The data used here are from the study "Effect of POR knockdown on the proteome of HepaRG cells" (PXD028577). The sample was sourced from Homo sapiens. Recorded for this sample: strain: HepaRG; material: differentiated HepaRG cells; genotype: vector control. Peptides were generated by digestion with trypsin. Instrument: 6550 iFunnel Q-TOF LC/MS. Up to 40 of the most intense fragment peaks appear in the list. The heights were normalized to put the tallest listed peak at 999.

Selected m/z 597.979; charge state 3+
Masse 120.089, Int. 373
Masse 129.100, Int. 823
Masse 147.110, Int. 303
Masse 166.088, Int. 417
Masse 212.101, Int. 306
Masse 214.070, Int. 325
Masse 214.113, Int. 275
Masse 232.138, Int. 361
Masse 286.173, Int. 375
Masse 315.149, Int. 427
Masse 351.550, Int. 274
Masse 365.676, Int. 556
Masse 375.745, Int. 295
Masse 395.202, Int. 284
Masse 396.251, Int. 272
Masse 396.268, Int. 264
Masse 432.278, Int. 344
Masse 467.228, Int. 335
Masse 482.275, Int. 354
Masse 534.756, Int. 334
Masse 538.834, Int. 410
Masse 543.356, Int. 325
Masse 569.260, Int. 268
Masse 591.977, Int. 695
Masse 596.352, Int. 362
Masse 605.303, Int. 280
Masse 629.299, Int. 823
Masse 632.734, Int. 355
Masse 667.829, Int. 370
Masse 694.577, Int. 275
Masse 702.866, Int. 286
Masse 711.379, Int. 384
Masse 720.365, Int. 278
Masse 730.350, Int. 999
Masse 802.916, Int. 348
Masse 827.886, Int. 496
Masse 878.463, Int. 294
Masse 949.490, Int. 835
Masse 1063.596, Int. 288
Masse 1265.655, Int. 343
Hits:
1. C(+39.99)PLLKPWALTFSYGR - 0.70
2. other - 0.30
Observed mass: 1790.915 Da
Marked peaks:
m/z 232.138: y2
m/z 286.173: internal-ALT
m/z 315.149: y5^2
m/z 365.676: y6^2
m/z 395.202: y3
m/z 467.228: b4
m/z 591.977: precursor-H2O^3
m/z 629.299: y5
m/z 711.379: y12-NH3^2
m/z 730.350: y6
m/z 878.463: b7
m/z 949.490: b8